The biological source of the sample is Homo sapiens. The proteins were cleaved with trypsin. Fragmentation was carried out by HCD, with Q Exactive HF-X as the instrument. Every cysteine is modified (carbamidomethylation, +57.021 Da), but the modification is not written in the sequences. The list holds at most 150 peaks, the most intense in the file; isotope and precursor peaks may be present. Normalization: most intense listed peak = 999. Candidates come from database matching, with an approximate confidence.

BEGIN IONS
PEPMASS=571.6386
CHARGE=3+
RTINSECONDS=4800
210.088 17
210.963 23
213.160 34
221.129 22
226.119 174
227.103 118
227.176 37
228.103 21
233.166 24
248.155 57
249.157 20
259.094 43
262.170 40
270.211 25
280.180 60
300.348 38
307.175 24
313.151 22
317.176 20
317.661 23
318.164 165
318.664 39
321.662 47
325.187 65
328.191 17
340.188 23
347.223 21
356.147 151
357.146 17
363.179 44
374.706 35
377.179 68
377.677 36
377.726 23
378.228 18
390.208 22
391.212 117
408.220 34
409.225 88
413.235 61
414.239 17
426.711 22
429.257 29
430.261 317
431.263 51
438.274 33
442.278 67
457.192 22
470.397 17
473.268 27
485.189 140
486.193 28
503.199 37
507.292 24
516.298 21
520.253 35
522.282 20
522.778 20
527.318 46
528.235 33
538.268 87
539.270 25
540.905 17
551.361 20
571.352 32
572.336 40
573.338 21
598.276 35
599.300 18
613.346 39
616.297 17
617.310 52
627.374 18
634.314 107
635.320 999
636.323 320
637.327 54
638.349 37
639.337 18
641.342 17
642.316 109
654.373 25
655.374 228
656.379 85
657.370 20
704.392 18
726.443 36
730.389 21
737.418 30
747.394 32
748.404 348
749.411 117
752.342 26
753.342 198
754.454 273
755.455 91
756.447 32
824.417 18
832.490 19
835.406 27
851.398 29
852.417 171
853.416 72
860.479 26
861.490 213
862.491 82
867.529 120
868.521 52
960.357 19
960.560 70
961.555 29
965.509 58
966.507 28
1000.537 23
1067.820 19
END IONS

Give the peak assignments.
280.180 [y2] | 409.225 [y3] | 538.268 [y4] | 635.320 [y5] | 318.164 [y5²⁺] | 748.404 [y6] | 374.706 [y6²⁺] | 861.490 [y7] | 960.560 [y8] | 248.155 [b2] | 528.235 [b4] | 313.151 [b5²⁺] | 377.179 [b6²⁺] | 852.417 [b7] | 426.711 [b7²⁺] | 965.509 [b8] | 262.170 [y2-H2O] | 391.212 [y3-H2O] | 520.253 [y4-H2O] | 617.310 [y5-H2O] | 730.389 [y6-H2O] | 317.176 [b3-H3PO4] | 430.261 [b4-H3PO4] | 527.318 [b5-H3PO4] | 655.374 [b6-H3PO4] | 328.191 [b6-H3PO4²⁺] | 377.726 [b7-H3PO4²⁺] | 867.529 [b8-H3PO4] | 213.160 [VL internal] | 226.119 [PQ internal] | 227.103 [PE internal] | 227.176 [LL internal] | 259.094 [EE internal] | 325.187 [PQV internal] | 340.188 [LPE internal] | 356.147 [PEE internal] | 438.274 [IPQV internal] | 485.189 [PEEE internal] | 228.103 [PE internal 13C] | 249.157 [b2 13C] | 318.664 [y5²⁺ 13C] | 377.677 [b6²⁺ 13C] | 378.228 [b7-H3PO4²⁺ 13C] | 431.263 [b4-H3PO4 13C] | 486.193 [PEEE internal 13C] | 539.270 [y4 13C] | 636.323 [y5 13C] | 637.327 [y5 13C2] | 656.379 [b6-H3PO4 13C] | 749.411 [y6 13C] | 853.416 [b7 13C] | 862.491 [y7 13C] | 961.555 [y8 13C] | 966.507 [b8 13C]

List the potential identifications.
#1 K[Label:2H(4)]DS[Phospho]IPQVLLPEEEK[Label:2H(4)] | very strong